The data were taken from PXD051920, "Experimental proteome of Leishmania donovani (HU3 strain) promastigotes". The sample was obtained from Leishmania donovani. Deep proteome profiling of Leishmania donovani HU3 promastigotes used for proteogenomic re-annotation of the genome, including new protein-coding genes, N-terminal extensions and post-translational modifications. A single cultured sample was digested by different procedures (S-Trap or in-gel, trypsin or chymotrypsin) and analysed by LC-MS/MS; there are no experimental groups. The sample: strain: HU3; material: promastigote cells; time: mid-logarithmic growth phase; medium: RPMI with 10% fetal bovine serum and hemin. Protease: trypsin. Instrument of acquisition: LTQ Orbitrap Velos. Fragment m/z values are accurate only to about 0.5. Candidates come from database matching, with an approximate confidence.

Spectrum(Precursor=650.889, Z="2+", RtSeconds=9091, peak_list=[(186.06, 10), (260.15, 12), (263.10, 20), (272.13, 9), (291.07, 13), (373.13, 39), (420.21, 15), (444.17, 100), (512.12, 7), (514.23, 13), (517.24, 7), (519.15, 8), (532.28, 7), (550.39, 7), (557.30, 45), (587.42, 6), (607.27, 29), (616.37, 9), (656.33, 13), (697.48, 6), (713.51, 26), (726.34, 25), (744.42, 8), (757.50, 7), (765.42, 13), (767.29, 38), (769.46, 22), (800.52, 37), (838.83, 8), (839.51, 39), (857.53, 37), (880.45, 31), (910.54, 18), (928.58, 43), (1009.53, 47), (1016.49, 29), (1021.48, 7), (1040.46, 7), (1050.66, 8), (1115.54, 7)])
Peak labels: y3 +PTR = 373.13 | y4 +A = 444.17 | y5 +L = 557.30 | y6 +V = 656.33 | y7 +L = 769.46 | y10 +PIA = 1050.66 | y11 2+ +Y = 607.27 | b5 = 532.28 | b7 +LV = 744.42 | b8 +L = 857.53 | b9 +A = 928.58 | b5-H2O = 514.23 | b7-H2O = 726.34 | b8-H2O = 839.51 | b9-H2O = 910.54
ID: SYPIALVLAPTR
Probability: 99%
Modified residues: none
Explained intensity: 54%
Cleavages seen: 7 of 11
Observed mass: 1299.763 Da
Order taken from the database: P3-A5, P10-R12